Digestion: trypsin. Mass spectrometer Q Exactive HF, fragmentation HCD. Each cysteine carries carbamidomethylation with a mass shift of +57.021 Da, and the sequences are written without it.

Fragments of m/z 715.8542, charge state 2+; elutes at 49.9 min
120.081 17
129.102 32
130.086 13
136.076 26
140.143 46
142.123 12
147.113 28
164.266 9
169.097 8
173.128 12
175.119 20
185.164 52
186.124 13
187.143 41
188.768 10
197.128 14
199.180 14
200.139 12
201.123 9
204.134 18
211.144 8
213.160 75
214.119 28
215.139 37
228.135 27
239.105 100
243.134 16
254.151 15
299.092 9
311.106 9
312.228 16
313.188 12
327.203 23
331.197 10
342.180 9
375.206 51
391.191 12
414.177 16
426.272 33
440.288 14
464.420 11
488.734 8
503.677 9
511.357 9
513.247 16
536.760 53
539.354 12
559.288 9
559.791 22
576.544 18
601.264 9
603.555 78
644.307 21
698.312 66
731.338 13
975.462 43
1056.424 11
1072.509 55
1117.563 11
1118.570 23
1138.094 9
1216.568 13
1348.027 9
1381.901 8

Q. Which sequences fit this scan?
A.
1) LTGSPPFSGPDPMK - 0.99

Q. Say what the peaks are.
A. 1072.51 (y10), 536.76 (y10++), 375.21 (y3), 975.46 (y9), 187.14 (a2), 215.14 (b2), 129.10 (y1-H2O), 147.11 (y1), 644.31 (y6), 120.08 (imm. F), 254.15 (b3-H2O), 197.13 (b2-H2O), 130.09 (y1-NH3), 731.34 (y7), 1216.57 (y12), 601.26 (int PFSGPD), 342.18 (int PPF)

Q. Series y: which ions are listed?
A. y1, y3, y6, y7, y9, y10 and y12.

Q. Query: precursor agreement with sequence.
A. From the calculated m/z, 715.8529, an error of +1.9 ppm follows.

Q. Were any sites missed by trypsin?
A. No site was missed.

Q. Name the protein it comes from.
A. cGMP-dependent protein kinase 1 (PRKG1, Q13976), residues 552 to 565.